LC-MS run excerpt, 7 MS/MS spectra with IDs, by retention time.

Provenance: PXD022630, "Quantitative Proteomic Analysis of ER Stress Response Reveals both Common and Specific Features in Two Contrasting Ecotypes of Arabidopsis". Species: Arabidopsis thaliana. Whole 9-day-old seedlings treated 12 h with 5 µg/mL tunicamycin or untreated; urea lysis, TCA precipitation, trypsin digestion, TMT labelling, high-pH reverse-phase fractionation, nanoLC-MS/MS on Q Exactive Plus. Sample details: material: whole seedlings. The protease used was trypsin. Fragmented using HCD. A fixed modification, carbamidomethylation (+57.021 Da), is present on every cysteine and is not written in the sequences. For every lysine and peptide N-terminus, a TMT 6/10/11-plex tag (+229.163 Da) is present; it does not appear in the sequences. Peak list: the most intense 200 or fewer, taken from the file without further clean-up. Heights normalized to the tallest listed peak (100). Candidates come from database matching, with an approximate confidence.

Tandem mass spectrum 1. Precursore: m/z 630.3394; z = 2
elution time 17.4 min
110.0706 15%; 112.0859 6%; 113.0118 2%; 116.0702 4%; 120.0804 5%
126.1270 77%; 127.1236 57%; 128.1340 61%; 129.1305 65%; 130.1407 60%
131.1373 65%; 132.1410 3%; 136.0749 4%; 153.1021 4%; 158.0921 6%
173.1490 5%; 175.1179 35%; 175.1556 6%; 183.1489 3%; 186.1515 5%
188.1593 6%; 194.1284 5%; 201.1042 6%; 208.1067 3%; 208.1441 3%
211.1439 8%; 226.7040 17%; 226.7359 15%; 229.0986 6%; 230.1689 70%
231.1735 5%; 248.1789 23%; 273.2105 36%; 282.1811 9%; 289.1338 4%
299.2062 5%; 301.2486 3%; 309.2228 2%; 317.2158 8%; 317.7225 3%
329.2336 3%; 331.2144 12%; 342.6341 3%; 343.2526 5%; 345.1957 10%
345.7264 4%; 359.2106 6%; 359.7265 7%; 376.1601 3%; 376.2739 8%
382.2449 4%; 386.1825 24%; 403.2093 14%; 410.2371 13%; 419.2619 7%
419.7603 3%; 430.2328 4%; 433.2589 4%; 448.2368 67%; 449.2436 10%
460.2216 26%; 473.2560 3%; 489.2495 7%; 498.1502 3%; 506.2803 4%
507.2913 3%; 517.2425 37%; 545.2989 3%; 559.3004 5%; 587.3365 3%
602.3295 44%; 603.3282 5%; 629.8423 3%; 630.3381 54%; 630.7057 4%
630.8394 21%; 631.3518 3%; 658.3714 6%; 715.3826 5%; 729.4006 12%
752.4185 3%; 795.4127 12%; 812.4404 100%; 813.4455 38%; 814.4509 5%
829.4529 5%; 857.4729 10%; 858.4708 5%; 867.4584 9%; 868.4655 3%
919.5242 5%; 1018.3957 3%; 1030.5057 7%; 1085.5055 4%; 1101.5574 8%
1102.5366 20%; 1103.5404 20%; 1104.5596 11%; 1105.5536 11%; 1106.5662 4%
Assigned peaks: y1+ at 175.1179, y3+ at 403.2093, y6+ at 715.3826, y7+ at 812.4404, b1+ at 448.2368, b2+ at 545.2989, b3+ at 658.3714, b4+ at 729.4006, b5+ at 857.4729, y1-NH3+ at 158.0921, y2-NH3+ at 289.1338, y3-NH3+ at 386.1825, y7-NH3+ at 795.4127, precursor++ at 630.3381, internal-PLA at 282.1811, internal-PLAQ at 410.2371, internal-PLAQP at 507.2913, Imm-R-NH3 at 112.0859, cleaved tag at 230.1689, tag reporter at 126.1270, tag reporter at 127.1236, tag reporter at 128.1340, tag reporter at 129.1305, tag reporter at 130.1407, tag reporter at 131.1373, tag reporter M+1 at 132.1410, cleaved tag M+1 at 231.1735, b1+ M+1 at 449.2436, precursor++ M+1 at 630.8394, precursor++ M+2 at 631.3518, y7+ M+1 at 813.4455, y7+ M+2 at 814.4509, b5+ M+1 at 858.4708
Top candidate: W[Dioxidation]PLAQPMR (prob. 90%)
Formula: C54[13C]4H91N14[15N]O14S
Calculated mass: 1258.6695 Da
Measured neutral mass: 1258.664 Da
Order taken from the database: P6-M7

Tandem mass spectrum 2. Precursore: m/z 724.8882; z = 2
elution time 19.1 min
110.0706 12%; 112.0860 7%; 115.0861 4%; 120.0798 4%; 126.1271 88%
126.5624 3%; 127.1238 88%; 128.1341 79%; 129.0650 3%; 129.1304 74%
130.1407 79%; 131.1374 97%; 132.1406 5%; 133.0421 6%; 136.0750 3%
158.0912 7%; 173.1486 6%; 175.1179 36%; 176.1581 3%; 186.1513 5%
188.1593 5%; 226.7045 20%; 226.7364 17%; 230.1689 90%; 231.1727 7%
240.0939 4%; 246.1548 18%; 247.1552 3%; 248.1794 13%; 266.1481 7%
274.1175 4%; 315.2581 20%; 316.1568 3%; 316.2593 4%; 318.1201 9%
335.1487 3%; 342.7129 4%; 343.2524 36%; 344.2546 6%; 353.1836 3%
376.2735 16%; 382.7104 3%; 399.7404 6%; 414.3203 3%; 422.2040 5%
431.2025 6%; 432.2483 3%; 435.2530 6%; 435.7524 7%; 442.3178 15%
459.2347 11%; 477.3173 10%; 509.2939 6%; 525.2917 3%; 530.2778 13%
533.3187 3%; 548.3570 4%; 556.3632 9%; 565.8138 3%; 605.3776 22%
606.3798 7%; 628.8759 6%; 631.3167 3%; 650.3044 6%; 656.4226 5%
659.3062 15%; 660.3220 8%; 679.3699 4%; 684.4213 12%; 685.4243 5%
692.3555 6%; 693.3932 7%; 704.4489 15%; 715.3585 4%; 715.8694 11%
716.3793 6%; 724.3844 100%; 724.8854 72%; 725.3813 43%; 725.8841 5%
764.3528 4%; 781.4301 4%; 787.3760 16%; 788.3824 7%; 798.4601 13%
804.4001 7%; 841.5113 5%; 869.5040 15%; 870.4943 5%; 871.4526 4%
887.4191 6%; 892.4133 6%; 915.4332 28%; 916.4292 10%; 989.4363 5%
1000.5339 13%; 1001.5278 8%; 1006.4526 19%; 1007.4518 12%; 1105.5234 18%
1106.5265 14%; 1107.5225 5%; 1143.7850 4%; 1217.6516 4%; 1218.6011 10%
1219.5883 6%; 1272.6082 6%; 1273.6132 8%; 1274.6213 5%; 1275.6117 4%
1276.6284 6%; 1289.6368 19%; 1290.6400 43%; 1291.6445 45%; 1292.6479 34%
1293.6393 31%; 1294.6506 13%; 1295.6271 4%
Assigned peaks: y1+ at 175.1179, y2+ at 335.1487, y5+ at 650.3044, y6+ at 764.3528, y7+ at 892.4133, y8+ at 1006.4526, y9+ at 1105.5234, b1+ at 343.2524, b2+ at 442.3178, b3+ at 556.3632, b4+ at 684.4213, b5+ at 798.4601, b6+ at 869.5040, b7+ at 1000.5339, y1-NH3+ at 158.0912, y2-NH3+ at 318.1201, y3-NH3+ at 431.2025, y8-NH3+ at 989.4363, b5-NH3+ at 781.4301, a1+ at 315.2581, a2+ at 414.3203, a4+ at 656.4226, a6+ at 841.5113, precursor-NH3++ at 715.8694, precursor++ at 724.3844, Imm-R-NH3 at 112.0860, Imm-C(cam) at 133.0421, cleaved tag at 230.1689, tag reporter at 126.1271, tag reporter at 127.1238, tag reporter at 128.1341, tag reporter at 129.1304, tag reporter at 130.1407, tag reporter at 131.1374, tag reporter M+1 at 132.1406, cleaved tag M+1 at 231.1727, a1+ M+1 at 316.2593, b1+ M+1 at 344.2546, b4+ M+1 at 685.4243, precursor-NH3++ M+1 at 716.3793, precursor++ M+1 at 724.8854, precursor++ M+2 at 725.3813, precursor++ M+3 at 725.8841, b6+ M+1 at 870.4943, b7+ M+1 at 1001.5278, y8+ M+1 at 1007.4518, y9+ M+1 at 1106.5265, y9+ M+2 at 1107.5225
Top candidate: LVNQNAMLCR as its M+1 isotope (prob. 99%)
Formula: C57[13C]4H107N18[15N]O17S2
Calculated mass: 1446.7638 Da
Measured neutral mass: 1447.762 Da (M+1 peak)
Order taken from the database: none

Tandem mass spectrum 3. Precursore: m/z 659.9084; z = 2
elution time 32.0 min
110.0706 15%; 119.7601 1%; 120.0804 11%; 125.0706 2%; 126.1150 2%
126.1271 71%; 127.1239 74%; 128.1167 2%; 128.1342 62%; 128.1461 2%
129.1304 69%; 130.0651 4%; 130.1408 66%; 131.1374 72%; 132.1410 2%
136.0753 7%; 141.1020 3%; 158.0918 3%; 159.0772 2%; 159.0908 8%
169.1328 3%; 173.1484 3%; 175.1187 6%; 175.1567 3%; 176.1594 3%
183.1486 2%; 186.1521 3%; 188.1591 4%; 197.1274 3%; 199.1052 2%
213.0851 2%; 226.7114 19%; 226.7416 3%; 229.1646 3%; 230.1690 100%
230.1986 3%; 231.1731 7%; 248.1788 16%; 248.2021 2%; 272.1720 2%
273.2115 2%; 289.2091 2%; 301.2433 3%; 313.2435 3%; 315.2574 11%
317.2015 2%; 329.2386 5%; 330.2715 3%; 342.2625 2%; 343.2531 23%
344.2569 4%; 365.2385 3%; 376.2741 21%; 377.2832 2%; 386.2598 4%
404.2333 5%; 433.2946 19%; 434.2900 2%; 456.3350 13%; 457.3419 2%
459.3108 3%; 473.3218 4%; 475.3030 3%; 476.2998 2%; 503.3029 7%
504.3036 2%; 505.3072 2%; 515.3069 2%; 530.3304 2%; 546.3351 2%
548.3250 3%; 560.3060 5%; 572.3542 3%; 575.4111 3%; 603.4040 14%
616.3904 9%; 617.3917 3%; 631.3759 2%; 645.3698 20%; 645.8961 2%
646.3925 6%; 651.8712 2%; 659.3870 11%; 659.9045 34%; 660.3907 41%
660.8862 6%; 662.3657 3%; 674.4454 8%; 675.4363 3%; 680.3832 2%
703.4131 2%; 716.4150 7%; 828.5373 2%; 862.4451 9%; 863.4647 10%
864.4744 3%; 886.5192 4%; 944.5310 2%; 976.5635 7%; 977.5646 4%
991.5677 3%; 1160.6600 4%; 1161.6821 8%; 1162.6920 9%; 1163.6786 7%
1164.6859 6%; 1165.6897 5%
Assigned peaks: y1+ at 376.2741, y2+ at 433.2946, y3+ at 548.3250, y4+ at 645.3698, y5+ at 716.4150, y7+ at 976.5635, b1+ at 343.2531, b2+ at 456.3350, b3+ at 603.4040, b4+ at 674.4454, b6+ at 886.5192, a1+ at 315.2574, a3+ at 575.4111, precursor++ at 659.9045, Imm-F at 120.0804, cleaved tag at 230.1690, tag reporter at 126.1271, tag reporter at 127.1239, tag reporter at 128.1342, tag reporter at 129.1304, tag reporter at 130.1408, tag reporter at 131.1374, tag reporter M+1 at 132.1410, cleaved tag M+1 at 231.1731, b1+ M+1 at 344.2569, y1+ M+1 at 377.2832, y2+ M+1 at 434.2900, b2+ M+1 at 457.3419, y7+ M+1 at 977.5646
Top candidate: ILFAPDGK (prob. 99%)
Formula: C57[13C]8H105N11[15N]2O15
Calculated mass: 1317.8062 Da
Measured neutral mass: 1317.802 Da
Termini: one end was not made by the enzyme
Order taken from the database: none

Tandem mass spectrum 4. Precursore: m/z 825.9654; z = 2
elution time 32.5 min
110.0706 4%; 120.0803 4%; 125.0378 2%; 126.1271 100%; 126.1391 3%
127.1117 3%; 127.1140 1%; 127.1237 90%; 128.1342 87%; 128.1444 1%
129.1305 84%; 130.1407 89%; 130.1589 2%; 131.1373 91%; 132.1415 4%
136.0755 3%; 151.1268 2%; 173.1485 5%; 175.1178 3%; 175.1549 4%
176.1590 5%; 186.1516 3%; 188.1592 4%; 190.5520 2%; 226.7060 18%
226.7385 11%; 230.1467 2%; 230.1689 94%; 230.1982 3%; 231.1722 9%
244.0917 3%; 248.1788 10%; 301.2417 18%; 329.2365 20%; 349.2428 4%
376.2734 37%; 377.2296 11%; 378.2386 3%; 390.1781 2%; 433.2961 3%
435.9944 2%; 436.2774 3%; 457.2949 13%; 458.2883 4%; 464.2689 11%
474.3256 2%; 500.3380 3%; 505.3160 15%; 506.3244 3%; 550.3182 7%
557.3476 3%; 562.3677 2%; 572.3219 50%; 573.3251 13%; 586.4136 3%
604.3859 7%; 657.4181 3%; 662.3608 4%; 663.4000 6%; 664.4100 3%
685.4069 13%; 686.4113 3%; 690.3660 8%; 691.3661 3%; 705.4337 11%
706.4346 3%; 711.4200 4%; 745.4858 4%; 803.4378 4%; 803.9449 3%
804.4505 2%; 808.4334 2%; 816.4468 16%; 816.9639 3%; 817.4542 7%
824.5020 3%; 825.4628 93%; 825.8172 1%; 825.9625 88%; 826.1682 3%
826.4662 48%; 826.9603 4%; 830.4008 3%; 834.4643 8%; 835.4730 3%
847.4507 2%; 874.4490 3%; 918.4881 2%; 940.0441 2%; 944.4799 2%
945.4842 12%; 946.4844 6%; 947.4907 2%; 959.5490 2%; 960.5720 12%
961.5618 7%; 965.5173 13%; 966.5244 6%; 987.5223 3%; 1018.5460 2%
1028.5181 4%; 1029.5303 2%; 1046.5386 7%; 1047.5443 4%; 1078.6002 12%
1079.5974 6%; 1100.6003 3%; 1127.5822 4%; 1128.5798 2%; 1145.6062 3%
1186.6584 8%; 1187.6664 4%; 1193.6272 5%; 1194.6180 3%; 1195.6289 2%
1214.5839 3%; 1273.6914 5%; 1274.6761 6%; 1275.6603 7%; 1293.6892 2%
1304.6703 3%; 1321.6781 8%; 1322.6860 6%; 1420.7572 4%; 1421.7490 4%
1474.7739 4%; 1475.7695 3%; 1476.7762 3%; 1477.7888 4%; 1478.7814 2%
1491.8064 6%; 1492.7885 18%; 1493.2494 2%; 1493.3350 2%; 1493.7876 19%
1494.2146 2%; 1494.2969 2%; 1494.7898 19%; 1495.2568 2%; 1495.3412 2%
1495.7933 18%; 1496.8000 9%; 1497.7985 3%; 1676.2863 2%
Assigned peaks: y1+ at 376.2734, y2+ at 505.3160, y3+ at 604.3859, y4+ at 705.4337, y6+ at 965.5173, y7+ at 1078.6002, y8+ at 1193.6272, y9+ at 1321.6781, b1+ at 329.2365, b2+ at 457.2949, b3+ at 572.3219, b4+ at 685.4069, b5+ at 816.4468, b6+ at 945.4842, b7+ at 1046.5386, b8+ at 1145.6062, y9-NH3+ at 1304.6703, b7-H2O+ at 1028.5181, b8-H2O+ at 1127.5822, a1+ at 301.2417, a4+ at 657.4181, a7+ at 1018.5460, precursor++ at 825.4628, cleaved tag at 230.1689, tag reporter at 126.1271, tag reporter at 127.1237, tag reporter at 128.1342, tag reporter at 129.1305, tag reporter at 130.1407, tag reporter at 131.1373, tag reporter M+1 at 132.1415, cleaved tag M+1 at 231.1722, y2+ M+1 at 506.3244, b3+ M+1 at 573.3251, b4+ M+1 at 686.4113, y4+ M+1 at 706.4346, b5+ M+1 at 817.4542, precursor++ M+1 at 825.9625, precursor++ M+2 at 826.4662, precursor++ M+3 at 826.9603, b6+ M+1 at 946.4844, b6+ M+2 at 947.4907, y6+ M+1 at 966.5244, b7-H2O+ M+1 at 1029.5303, b7+ M+1 at 1047.5443, y7+ M+1 at 1079.5974, b8-H2O+ M+1 at 1128.5798, y8+ M+1 at 1194.6180, y8+ M+2 at 1195.6289, y9+ M+1 at 1322.6860
Top candidate: VQDIMETVEK as its M+1 isotope (prob. 90%)
Formula: C66[13C]8H126N14[15N]2O23S
Calculated mass: 1648.9112 Da
Measured neutral mass: 1649.916 Da (M+1 peak)
Order taken from the database: none

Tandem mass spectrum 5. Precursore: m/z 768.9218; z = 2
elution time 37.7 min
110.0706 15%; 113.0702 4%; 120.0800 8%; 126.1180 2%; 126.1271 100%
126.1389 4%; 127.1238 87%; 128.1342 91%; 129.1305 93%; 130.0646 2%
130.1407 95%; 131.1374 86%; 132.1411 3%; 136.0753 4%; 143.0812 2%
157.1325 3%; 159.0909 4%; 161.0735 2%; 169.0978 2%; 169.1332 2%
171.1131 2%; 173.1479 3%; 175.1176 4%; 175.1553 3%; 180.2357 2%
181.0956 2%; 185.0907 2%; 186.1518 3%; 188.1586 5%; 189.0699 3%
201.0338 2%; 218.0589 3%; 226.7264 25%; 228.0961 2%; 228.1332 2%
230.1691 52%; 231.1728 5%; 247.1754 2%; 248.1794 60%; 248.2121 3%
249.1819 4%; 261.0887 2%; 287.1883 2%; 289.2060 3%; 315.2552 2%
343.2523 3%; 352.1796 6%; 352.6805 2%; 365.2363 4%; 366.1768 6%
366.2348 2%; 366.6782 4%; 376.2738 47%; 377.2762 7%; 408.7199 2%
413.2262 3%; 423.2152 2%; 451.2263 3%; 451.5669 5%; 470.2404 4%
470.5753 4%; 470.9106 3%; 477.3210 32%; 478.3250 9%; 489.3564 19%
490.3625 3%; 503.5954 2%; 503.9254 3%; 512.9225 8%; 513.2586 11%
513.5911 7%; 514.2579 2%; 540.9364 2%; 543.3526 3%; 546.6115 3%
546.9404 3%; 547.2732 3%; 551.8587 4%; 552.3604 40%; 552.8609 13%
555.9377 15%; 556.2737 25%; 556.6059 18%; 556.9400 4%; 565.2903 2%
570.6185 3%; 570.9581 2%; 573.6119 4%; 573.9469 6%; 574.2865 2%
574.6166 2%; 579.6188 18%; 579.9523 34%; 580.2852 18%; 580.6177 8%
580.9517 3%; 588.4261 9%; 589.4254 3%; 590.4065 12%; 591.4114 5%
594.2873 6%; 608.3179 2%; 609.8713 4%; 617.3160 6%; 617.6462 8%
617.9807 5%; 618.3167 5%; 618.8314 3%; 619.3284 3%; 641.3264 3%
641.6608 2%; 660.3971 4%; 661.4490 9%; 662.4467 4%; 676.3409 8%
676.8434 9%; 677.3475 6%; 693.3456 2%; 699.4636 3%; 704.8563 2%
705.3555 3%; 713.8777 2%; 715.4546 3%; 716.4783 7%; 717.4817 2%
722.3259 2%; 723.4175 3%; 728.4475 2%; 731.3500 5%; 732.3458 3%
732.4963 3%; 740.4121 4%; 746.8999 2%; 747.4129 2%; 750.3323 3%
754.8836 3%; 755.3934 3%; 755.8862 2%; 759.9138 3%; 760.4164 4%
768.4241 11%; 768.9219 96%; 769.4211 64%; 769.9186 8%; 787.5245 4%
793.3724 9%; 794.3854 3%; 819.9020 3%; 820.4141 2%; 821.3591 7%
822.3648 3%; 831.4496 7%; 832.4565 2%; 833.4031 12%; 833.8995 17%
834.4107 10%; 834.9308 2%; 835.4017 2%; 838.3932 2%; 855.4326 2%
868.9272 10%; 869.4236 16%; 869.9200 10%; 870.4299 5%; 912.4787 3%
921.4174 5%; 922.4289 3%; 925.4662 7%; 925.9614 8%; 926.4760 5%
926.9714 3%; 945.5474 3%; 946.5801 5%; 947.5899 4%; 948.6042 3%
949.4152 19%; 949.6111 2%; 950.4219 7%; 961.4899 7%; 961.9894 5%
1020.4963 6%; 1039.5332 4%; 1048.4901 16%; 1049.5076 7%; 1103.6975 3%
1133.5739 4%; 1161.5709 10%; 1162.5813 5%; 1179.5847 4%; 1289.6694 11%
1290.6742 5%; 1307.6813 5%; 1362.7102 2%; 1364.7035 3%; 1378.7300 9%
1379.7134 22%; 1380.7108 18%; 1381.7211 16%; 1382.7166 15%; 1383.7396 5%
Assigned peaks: y1+ at 376.2738, y2+ at 489.3564, y3+ at 588.4261, y4+ at 716.4783, y5+ at 787.5245, b1+ at 287.1883, b5+ at 750.3323, b6+ at 821.3591, b7+ at 949.4152, b8+ at 1048.4901, b9+ at 1161.5709, y4-NH3+ at 699.4636, y9-NH3++ at 617.3160, a5+ at 722.3259, a6+ at 793.3724, a7+ at 921.4174, a8+ at 1020.4963, a9+ at 1133.5739, precursor-H2O++ at 759.9138, precursor-NH3++ at 760.4164, precursor++ at 768.9219, cleaved tag at 230.1691, tag reporter at 126.1180, tag reporter at 126.1271, tag reporter at 127.1238, tag reporter at 128.1342, tag reporter at 129.1305, tag reporter at 130.1407, tag reporter at 131.1374, tag reporter M+1 at 132.1411, cleaved tag M+1 at 231.1728, y1+ M+1 at 377.2762, y2+ M+1 at 490.3625, y3+ M+1 at 589.4254, y4+ M+1 at 717.4817, precursor++ M+1 at 769.4211, precursor++ M+2 at 769.9186, a6+ M+1 at 794.3854, b6+ M+1 at 822.3648, a7+ M+1 at 922.4289, b7+ M+1 at 950.4219, b8+ M+1 at 1049.5076, b9+ M+1 at 1162.5813
Top candidate: GCTDSAQVLK (prob. 99%)
Formula: C59[13C]8H115N15[15N]2O21S
Calculated mass: 1535.8383 Da
Measured neutral mass: 1535.829 Da
Termini: one end was not made by the enzyme
Order taken from the database: C2-S5

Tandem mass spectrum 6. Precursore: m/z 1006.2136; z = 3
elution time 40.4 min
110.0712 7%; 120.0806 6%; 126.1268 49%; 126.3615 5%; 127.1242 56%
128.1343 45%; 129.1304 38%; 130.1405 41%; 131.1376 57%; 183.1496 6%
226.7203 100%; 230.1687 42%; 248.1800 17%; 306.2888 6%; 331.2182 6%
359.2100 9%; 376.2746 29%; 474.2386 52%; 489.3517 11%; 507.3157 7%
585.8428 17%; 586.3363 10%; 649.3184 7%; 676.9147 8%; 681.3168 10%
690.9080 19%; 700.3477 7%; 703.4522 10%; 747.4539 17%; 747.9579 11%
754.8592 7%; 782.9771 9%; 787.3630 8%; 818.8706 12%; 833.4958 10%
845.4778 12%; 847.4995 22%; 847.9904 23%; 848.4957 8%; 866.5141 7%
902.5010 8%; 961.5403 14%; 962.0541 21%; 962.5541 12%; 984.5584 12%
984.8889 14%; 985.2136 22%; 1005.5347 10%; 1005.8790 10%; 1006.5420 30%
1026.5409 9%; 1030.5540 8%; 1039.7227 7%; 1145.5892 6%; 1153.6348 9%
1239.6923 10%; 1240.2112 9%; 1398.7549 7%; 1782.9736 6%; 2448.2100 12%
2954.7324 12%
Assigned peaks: y1+ at 376.2746, y2+ at 507.3157, b1+ at 359.2100, b2+ at 474.2386, b6++ at 585.8428, b8++ at 690.9080, b9++ at 747.4539, b10++ at 782.9771, b11++ at 847.4995, b13++ at 961.5403, y6-CH4SO+ at 845.4778, y7-CH4SO+ at 902.5010, y9-CH4SO+ at 1030.5540, y10-CH4SO+ at 1145.5892, b6-NH3+ at 1153.6348, a1+ at 331.2182, precursor-CH4SO+++ at 984.5584, precursor+++ at 1005.8790, cleaved tag at 230.1687, tag reporter at 126.1268, tag reporter at 127.1242, tag reporter at 128.1343, tag reporter at 129.1304, tag reporter at 130.1405, tag reporter at 131.1376, b6++ M+1 at 586.3363, b9++ M+1 at 747.9579, b11++ M+1 at 847.9904, b11++ M+2 at 848.4957, b13++ M+1 at 962.0541, b13++ M+2 at 962.5541, precursor-CH4SO+++ M+1 at 984.8889, precursor-CH4SO+++ M+2 at 985.2136
Top candidate: EDPELKPILAEIDAGGPSAM[Oxidation]MK as its M+1 isotope (prob. 95%)
Formula: C124[13C]12H226N27[15N]3O41S2
Calculated mass: 3014.6277 Da
Measured neutral mass: 3015.619 Da (M+1 peak)
Order taken from the database: P3-K6, P7-I8, I12-D13, A14-M20

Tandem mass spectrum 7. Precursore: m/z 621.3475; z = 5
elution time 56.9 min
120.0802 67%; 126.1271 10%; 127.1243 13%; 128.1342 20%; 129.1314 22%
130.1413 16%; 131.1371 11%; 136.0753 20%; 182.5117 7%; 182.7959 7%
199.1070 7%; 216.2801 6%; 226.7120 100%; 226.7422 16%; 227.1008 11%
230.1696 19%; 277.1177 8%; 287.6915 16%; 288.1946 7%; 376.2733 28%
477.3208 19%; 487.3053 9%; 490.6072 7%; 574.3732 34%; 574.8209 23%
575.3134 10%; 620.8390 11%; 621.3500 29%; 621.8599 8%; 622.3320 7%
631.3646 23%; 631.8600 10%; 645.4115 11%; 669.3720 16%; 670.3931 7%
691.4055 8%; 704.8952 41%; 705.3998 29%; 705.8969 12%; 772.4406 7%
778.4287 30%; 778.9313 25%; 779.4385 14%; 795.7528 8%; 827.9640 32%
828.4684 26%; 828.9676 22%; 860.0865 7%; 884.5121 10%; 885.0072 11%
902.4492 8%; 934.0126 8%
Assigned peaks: y1+ at 376.2733, y2+ at 477.3208, y3+ at 574.3732, y3++ at 287.6915, y4+ at 645.4115, b6++ at 574.8209, b7++ at 631.3646, b8++ at 704.8952, b9++ at 778.4287, b10++ at 827.9640, b11++ at 884.5121, internal-PT at 199.1070, internal-PE at 227.1008, internal-EF at 277.1177, Imm-F at 120.0802, cleaved tag at 230.1696, tag reporter at 126.1271, tag reporter at 127.1243, tag reporter at 128.1342, tag reporter at 129.1314, tag reporter at 130.1413, tag reporter at 131.1371, y3++ M+1 at 288.1946, b6++ M+1 at 575.3134, b7++ M+1 at 631.8600, b8++ M+1 at 705.3998, b8++ M+2 at 705.8969, b9++ M+1 at 778.9313, b9++ M+2 at 779.4385, b10++ M+1 at 828.4684, b10++ M+2 at 828.9676, b11++ M+1 at 885.0072
Top candidate: FPSDKDLFFVLVSPEFEAPTK as its M+2 isotope (prob. 99%)
Formula: C140[13C]12H229N26[15N]3O39
Calculated mass: 3099.7141 Da
Measured neutral mass: 3101.701 Da (M+2 peak)
Order taken from the database: F1-D6, V12-E17